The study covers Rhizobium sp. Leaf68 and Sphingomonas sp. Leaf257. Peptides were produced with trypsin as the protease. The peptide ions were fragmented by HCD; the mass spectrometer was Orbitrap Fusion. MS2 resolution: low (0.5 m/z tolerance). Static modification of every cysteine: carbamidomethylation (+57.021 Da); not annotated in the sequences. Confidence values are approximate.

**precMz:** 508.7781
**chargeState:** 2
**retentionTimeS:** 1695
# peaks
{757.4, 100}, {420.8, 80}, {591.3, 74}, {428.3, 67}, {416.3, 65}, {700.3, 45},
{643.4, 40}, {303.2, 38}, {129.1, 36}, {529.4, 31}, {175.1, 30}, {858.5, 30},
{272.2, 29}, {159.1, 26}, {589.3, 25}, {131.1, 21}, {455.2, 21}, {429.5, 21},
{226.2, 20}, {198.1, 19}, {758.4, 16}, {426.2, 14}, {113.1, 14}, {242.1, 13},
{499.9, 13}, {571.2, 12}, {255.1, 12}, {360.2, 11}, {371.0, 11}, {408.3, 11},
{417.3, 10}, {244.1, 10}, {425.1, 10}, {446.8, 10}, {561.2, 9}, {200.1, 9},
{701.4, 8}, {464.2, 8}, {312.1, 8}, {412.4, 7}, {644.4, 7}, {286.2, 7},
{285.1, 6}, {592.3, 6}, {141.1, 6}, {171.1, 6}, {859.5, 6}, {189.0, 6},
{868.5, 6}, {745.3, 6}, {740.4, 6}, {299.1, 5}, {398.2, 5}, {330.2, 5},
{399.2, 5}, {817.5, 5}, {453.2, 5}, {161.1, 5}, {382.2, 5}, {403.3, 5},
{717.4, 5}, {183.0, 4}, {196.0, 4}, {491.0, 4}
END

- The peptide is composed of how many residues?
  Number of residues: 10.

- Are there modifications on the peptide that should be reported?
  None.

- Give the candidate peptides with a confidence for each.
  ASTGGNLLQR
Match confidence: 99%
Other possibilities: nothing close

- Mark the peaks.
  757.4 is y(7); 416.3 is y(3); 700.3 is y(6); 643.4 is y(5); 303.2 is y(2); 529.4 is y(4); 175.1 is y(1); 858.5 is y(8); 159.1 is b(2); 131.1 is a(2); 758.4 is y(7) isotope; 242.1 is b(3)-H2O; 499.9 is parent-H2O^2; 417.3 is y(3) isotope; 701.4 is y(6) isotope; 644.4 is y(5) isotope; 286.2 is y(2)-NH3; 285.1 is y(2)-H2O; 141.1 is b(2)-H2O; 859.5 is y(8) isotope; 740.4 is y(7)-NH3; 299.1 is b(4)-H2O; 398.2 is y(3)-H2O

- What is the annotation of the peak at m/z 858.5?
  At m/z 858.5 the ion is y(8), which denotes the last 8 residues (TGGNLLQR), charge 1+.